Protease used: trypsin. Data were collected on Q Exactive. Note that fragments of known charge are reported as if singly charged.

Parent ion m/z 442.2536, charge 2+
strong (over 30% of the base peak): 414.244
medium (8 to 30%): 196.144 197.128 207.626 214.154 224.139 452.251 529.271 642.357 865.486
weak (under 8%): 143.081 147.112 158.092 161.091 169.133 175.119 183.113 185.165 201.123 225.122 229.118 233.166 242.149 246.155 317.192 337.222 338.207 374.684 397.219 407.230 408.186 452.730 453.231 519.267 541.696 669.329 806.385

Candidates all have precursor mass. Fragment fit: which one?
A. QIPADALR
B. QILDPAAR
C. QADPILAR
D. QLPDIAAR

Answer: B (QILDPAAR). b and y ions with a match: 3 for A, 8 for B, 2 for C and 5 for D.

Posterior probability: 0.99
Ions assigned: 175.119 (y1) | 246.155 (y2) | 317.192 (y3) | 414.244 (y4) | 207.626 (y4^2) | 529.271 (y5) | 642.357 (y6) | 242.149 (b2) | 158.092 (y1-17) | 397.219 (y4-17) | 224.139 (b2-18) | 225.122 (b2-17) | 337.222 (b3-18) | 338.207 (b3-17) | 452.251 (b4-18) | 453.231 (b4-17) | 214.154 (a2) | 143.081 (int(AA)) | 201.123 (int(LD-28)) | 229.118 (int(LD))